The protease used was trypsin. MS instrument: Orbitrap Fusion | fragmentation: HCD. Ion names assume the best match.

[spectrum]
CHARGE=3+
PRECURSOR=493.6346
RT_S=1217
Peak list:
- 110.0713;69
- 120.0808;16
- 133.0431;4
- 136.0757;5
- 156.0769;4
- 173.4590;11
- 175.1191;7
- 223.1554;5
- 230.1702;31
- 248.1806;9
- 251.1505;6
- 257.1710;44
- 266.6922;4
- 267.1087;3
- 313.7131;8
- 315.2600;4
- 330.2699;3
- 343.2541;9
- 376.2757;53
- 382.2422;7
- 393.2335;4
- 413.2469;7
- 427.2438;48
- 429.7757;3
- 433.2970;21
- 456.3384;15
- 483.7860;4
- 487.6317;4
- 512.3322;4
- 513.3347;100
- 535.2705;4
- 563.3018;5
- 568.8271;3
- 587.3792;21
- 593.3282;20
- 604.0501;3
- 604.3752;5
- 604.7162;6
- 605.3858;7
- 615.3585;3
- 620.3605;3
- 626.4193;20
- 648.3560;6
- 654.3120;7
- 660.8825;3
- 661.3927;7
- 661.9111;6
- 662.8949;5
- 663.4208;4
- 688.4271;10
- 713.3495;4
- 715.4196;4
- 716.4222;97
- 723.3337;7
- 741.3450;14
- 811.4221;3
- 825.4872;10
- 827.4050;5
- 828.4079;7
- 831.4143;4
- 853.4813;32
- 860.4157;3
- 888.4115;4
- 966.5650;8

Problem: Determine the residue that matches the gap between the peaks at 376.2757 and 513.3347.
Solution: Gap: 137.0590 | Match: histidine (H) | Residue mass: 137.0589

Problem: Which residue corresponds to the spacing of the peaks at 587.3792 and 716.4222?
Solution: The gap comes to 129.0430. The residue that fits is glutamate (E), residue mass 129.0426.

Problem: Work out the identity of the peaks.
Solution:
376.2757  y1 +K(tmt)
513.3347  y2 +H
257.1710  y2^2
626.4193  y3 +I
313.7131  y3^2
382.2422  y4^2 +H
568.8271  y7^2 +LME
343.2541  b1 +(tmt)-I
456.3384  b2 +L
587.3792  b3 +M
716.4222  b4 +E
853.4813  b5 +H
427.2438  b5^2
966.5650  b6 +I
483.7860  b6^2
315.2600  a1
688.4271  a4
825.4872  a5
487.6317  prec-H2O^3
223.1554  int(HI-CO)
251.1505  int(HI)
267.1087  int(EH)
110.0713  immonium H
230.1702  whole tag

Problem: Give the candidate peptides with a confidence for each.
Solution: (tmt)-ILMEHIHK(tmt)
Estimated confidence: 99%

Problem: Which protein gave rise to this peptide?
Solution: Large ribosomal subunit protein eL19 (RPL19, P84098), residues 137 to 144.

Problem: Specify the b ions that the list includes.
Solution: b1, b2, b3, b4, b5 and b6.